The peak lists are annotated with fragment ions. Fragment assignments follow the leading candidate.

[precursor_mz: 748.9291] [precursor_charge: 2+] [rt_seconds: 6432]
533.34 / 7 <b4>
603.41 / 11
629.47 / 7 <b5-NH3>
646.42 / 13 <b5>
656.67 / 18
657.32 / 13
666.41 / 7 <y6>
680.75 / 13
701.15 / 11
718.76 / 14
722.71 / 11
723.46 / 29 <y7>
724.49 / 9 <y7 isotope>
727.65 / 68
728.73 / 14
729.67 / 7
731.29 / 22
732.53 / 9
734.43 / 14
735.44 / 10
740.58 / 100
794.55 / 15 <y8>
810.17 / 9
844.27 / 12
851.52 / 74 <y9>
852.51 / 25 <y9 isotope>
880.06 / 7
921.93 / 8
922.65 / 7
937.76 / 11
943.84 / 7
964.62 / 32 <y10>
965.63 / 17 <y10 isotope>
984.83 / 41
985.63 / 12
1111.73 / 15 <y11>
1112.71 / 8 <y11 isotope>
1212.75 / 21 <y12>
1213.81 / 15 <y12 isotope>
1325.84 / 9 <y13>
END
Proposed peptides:
1) [Carbamyl]-KITFIGAGSTIFAK, moderate, 70%
2) K[Carbamyl]ITFIGAGSTIFAK, very weak, 15%
Protein match: Alpha-galactosidase (melA, O34645)
Position in protein: 3-16
Species: Bacillus subtilis
Observed mass: 1495.844 Da

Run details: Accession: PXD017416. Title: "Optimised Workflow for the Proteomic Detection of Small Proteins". Sample: Bacillus subtilis subsp. subtilis str. 168. Experimental condition: strain: 168 trp+; material: cells; extract: Lys-C digest; method: LTQ Orbitrap Elite, CID. Fragmentation mode: CID. The fragment scans are low resolution (about ±0.5 m/z).